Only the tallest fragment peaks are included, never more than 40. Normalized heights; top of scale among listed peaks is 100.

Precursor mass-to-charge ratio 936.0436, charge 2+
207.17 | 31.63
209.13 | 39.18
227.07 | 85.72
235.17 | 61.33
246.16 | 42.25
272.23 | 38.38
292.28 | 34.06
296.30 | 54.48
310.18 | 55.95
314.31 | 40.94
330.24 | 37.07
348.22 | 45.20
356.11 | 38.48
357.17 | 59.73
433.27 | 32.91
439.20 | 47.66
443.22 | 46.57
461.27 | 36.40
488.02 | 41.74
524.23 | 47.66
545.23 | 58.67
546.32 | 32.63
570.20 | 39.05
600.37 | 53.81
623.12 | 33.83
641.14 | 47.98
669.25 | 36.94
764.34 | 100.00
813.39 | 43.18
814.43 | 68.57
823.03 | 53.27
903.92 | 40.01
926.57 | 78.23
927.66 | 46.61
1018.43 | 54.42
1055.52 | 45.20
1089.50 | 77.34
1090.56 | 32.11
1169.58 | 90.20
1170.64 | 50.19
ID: LISFLQNELNVNK(+70.04)IR [very likely, 90%]
Modifications: butyrylation on K13 | Formula: C85H143N23O24 | Mass error: +2.7 ppm | Bond coverage: 7 of 14 | Protein's organism: Bacillus subtilis | Neutral mass: 1870.073 Da | Order not shown by the fragments: S3-F4, L5-Q6, N10-V11, N12-R15
What each peak is: 209.13: b2-H2O, 227.07: b2, 443.22: b4-H2O, 461.27: b4, 600.37: y4, 813.39: y6, 823.03: y13++, 926.57: y7, 927.66: y7 M+1, 1055.52: y8, 1169.58: y9, 1170.64: y9 M+1

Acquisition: The biological material was derived from Bacillus subtilis subsp. subtilis NCIB 3610 = ATCC 6051 = DSM 10. Sample conditions: strain: NCIB 3610; material: pellicle biofilm cells; time: 28 h. Proteins were subjected to digestion with trypsin. The fragments were produced by HCD. MS2 resolution: low (0.5 m/z tolerance).